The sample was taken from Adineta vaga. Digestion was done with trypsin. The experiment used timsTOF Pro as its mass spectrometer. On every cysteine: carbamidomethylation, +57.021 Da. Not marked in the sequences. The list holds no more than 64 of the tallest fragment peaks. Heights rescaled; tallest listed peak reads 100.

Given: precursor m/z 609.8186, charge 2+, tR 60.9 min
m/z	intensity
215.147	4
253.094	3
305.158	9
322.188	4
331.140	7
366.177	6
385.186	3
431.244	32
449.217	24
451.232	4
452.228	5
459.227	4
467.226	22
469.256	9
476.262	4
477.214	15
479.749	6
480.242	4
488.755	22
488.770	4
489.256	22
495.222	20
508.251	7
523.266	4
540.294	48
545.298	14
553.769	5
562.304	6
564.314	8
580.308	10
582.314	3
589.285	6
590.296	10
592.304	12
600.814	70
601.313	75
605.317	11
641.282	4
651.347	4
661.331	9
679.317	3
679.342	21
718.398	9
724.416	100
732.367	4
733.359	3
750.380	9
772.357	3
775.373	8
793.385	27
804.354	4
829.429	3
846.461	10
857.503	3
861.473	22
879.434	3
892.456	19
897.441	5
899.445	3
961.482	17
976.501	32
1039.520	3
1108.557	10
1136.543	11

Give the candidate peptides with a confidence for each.
ELDHLAAFFR
P(correct): 99%

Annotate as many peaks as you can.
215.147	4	?
253.094	3	internal DH
305.158	9	y2-NH3
322.188	4	y2
331.140	7	?
366.177	6	internal LDH
385.186	3	?
431.244	32	y7++
449.217	24	?
451.232	4	?
452.228	5	y3-NH3
459.227	4	?
467.226	22	a4
469.256	9	y3
476.262	4	?
477.214	15	b4-H2O
479.749	6	y8-H2O++
480.242	4	y8-NH3++
488.755	22	y8++
488.770	4	?
489.256	22	y8++ isotope
495.222	20	b4
508.251	7	?
523.266	4	y4-NH3
540.294	48	y4
545.298	14	y9++
553.769	5	?
562.304	6	?
564.314	8	?
580.308	10	?
582.314	3	?
589.285	6	?
590.296	10	b5-H2O
592.304	12	?
600.814	70	p-H2O++
601.313	75	p-NH3++
605.317	11	?
641.282	4	?
651.347	4	a6
661.331	9	b6-H2O
679.317	3	?
679.342	21	b6
718.398	9	?
724.416	100	y6
732.367	4	b7-H2O
733.359	3	?
750.380	9	b7
772.357	3	?
775.373	8	?
793.385	27	?
804.354	4	?
829.429	3	?
846.461	10	?
857.503	3	?
861.473	22	y7
879.434	3	b8-H2O
892.456	19	?
897.441	5	b8
899.445	3	?
961.482	17	?
976.501	32	y8
1039.520	3	?
1108.557	10	?
1136.543	11	?

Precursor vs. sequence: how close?
Taking 609.8169 as the calculated m/z, the error equals +2.7 ppm.